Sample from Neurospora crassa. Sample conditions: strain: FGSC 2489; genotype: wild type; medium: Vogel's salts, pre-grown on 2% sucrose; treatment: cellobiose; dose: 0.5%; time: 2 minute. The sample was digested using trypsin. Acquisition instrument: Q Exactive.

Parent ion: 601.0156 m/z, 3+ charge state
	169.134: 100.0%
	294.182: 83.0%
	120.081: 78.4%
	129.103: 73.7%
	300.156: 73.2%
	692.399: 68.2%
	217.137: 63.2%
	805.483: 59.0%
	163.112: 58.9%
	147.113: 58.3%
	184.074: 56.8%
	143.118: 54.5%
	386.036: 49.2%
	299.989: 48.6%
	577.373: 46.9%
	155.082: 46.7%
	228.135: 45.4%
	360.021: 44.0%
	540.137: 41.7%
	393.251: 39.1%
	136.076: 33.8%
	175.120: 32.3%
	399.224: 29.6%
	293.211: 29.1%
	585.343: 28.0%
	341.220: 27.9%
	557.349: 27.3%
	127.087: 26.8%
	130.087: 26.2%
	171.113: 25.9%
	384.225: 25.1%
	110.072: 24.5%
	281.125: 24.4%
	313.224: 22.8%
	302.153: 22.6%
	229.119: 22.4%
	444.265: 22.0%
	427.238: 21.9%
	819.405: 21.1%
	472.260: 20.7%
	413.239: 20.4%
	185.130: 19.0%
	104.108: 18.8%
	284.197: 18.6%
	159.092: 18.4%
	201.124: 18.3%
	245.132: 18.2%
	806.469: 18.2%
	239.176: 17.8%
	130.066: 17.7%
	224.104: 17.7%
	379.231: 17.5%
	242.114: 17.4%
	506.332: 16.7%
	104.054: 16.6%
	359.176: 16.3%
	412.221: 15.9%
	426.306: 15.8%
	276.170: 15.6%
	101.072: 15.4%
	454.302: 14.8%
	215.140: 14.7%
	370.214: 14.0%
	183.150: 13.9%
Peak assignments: 147.11 is y1 | 294.18 is y2 | 393.25 is y3 | 506.33 is y4 | 577.37 is y5 | 692.40 is y6 | 805.48 is y7 | 245.13 is b2 | 302.15 is b3 | 472.26 is b5 | 585.34 is b6 | 129.10 is y1-H2O | 130.09 is y1-NH3 | 276.17 is y2-H2O | 217.14 is a2 | 444.27 is a5 | 557.35 is a6 | 224.10 is internal-PGS-H2O | 228.14 is internal-GLG | 242.11 is internal-PGS | 284.20 is internal-LGL | 300.16 is internal-LDA | 341.22 is internal-GLGL | 359.18 is internal-MGLG | 399.22 is internal-GLLD | 412.22 is internal-PGSGL | 413.24 is internal-LLDA | 104.05 is Imm-M | 120.08 is Imm-F
Sequence: LMGLGLPGSGLLDAIVFK (confidence 0.99)
Mods: none
Formula: C84H141N19O22S
Mass error: +1.7 ppm
Backbone bonds with an ion: 11 of 17
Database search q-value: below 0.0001
Protein: Acyl-CoA synthetase (NCU04380, Q7RZ92)
Protein positions: 407-424
Organism: Neurospora crassa
Measured neutral mass: 1800.025 Da